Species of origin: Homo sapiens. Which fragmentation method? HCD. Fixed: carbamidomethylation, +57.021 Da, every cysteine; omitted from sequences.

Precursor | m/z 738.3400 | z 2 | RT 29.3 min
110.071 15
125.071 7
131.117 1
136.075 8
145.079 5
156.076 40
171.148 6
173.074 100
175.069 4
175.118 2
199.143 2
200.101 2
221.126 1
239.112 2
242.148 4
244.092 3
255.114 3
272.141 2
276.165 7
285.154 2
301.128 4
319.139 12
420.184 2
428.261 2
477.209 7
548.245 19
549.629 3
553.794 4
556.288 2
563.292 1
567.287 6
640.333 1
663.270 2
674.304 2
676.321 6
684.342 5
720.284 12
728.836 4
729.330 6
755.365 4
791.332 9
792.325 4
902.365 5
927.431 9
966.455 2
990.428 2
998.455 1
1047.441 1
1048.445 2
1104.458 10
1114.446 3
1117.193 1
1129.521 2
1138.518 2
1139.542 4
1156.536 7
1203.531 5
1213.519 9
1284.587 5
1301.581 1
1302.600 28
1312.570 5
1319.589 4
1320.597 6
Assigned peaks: y1 +H 156.076, y2 +Y 319.139, y3 +T 420.184, y4 +G 477.209, y5 +A 548.245, y6 +D 663.270, y7 +G 720.284, y8 +A 791.332, y10 +AQ 990.428, y11 +G 1047.441, y12 +G 1104.458, y13 +V 1203.531, y14 +V 1302.600, b14 1320.597, y2-18 301.128, y9-17 902.365, y14-18 1284.587, b2-18 255.114, prec-18^2+ 729.330, int VV-28 171.148, int VV 199.143, int AQ 200.101, int AGD 244.092, int VGGA 285.154, immonium H 110.071, immonium Y 136.075
Plausible peptides:
* (ac)-MVVGGAQAGDAGTYH, probability 0.90
Molecular formula: C62H94N18O22S; Calculated monoisotopic mass: 1474.6511 Da; Mass error: +9.7 ppm; Intensity explained: 48%; Source protein: Immunoglobulin superfamily member 8 (IGSF8, Q969P0); Species: Homo sapiens; Residues whose order the peaks leave open: A6-Q7